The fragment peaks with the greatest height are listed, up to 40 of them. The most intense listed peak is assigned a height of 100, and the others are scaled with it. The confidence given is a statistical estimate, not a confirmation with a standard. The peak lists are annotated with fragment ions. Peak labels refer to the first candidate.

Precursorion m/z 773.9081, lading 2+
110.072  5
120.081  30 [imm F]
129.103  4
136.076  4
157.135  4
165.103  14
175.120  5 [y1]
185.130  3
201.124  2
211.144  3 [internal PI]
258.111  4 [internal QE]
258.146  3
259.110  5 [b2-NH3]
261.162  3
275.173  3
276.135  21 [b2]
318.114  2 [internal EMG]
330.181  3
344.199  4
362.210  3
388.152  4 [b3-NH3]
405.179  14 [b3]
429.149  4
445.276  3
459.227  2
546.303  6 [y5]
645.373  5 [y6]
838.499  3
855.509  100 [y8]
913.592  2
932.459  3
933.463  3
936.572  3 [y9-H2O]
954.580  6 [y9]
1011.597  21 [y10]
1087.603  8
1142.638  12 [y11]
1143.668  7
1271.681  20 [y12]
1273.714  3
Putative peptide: FQEMGVPIVSNIGR - almost certain, 99%
PTMs: none; Formula: C68H111N19O20S; Theoretical neutral mass: 1545.7973 Da; Precursor error: +2.8 ppm; Bonds covered: 8 of 13; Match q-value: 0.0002; Protein's organism: Saccharomyces cerevisiae; Residues whose order the peaks leave open: F1-Q2, P7-I8, S10-G13

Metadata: Sample from Saccharomyces cerevisiae. Experimental condition: material: mitochondria; genotype: wild type; method: Orbitrap Exploris 480, DDA positive mode. Proteins were digested with trypsin. Fragmentation technique: HCD.